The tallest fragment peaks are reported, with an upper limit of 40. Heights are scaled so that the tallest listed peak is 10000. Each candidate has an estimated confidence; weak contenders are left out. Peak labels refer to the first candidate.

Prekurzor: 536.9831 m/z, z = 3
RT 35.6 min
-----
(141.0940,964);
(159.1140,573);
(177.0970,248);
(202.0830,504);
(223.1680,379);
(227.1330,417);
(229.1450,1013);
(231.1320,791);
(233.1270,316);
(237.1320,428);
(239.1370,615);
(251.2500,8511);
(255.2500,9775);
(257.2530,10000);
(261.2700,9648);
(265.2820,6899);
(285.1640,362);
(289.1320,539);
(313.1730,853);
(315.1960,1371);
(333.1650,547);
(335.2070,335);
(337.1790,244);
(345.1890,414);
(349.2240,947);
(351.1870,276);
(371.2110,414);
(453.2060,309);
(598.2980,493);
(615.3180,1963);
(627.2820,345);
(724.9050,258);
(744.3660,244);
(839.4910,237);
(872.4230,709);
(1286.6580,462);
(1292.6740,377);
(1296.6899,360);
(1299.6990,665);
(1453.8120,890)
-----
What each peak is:
615.3180	y_7
744.3660	y_8 +E
872.4230	y_10 +GA
598.2980	y_7-NH3
Peptide: [+304.2071]-K[+304.2071]GAEPSGGAAR
Est. probability: 0.90
Competing matches: n/a
Chemical formula: C56[13C]14H119N17[15N]4O21
Error: +2.1 ppm
Explained intensity: 5%
Residues whose order the peaks leave open: G2-A3, P5-R11

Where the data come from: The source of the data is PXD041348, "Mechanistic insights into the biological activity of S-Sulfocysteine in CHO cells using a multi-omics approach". Sample: Cricetulus griseus. Experimental condition: run type: fraction series; strain: CHO-K1 GS; material: cells; extract: tryptic peptides, high pH reversed-phase fraction; fraction: fraction 3. Digestion enzyme: trypsin. The instrument in this experiment was timsTOF Pro.